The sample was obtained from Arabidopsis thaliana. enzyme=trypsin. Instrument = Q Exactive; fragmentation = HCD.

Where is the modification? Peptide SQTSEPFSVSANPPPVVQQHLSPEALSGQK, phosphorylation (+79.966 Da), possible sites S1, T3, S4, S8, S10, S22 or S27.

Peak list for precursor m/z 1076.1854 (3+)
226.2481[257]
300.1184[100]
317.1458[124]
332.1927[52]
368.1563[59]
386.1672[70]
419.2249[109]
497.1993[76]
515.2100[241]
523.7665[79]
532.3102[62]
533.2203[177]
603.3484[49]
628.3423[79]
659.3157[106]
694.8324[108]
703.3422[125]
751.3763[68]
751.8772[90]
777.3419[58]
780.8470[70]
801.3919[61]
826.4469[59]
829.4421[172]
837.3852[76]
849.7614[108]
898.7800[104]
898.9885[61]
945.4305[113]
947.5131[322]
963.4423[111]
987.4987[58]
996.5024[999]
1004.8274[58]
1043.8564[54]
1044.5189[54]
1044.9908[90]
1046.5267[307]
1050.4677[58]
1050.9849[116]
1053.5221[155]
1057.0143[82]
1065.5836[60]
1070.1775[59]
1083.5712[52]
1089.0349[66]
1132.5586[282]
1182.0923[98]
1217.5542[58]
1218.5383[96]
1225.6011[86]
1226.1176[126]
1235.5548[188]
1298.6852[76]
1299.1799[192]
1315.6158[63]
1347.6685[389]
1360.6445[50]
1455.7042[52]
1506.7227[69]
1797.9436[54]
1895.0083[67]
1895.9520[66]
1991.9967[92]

Compatible with y4 at 419.2249, y5 at 532.3102 and y8 at 829.4421: S22. Not compatible: S27. There is a fit between y18++ at 996.5024, y19++ at 1053.5221 and b12 at 1235.5548 and S22, and none between y18++ at 996.5024, y19++ at 1053.5221 and b12 at 1235.5548 and S10. Looking at y18++ at 996.5024, y21++ at 1132.5586 and b12 at 1235.5548, the match is with S22, not with S8. The modification is placed on S22, which gives SQTSEPFSVSANPPPVVQQHLS[+79.9663]PEALSGQK.

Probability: 99%
Fragment assignments:
b3-NH3 300.1184
b3 317.1458
y3 332.1927
b4-H2O 386.1672
y4 419.2249
b5-H2O 515.2100
y5 532.3102
b5 533.2203
y6 603.3484
b7 777.3419
y14++ 801.3919
y8 829.4421
y17-H3PO4++ 898.9885
b9-H2O 945.4305
y18-H3PO4++ 947.5131
b9 963.4423
y18-H2O++ 987.4987
y18++ 996.5024
y19-H2O++ 1044.5189
b10 1050.4677
y19++ 1053.5221
parent-H2O+++ 1070.1775
y21-H3PO4++ 1083.5712
y20++ 1089.0349
y21++ 1132.5586
y22++ 1182.0923
b12-H2O 1217.5542
b12-NH3 1218.5383
y23++ 1225.6011
b12 1235.5548
y25-H3PO4++ 1298.6852
y25-H3PO4++ M+1 1299.1799
y25++ 1347.6685
y27++ 1455.7042
y18 1991.9967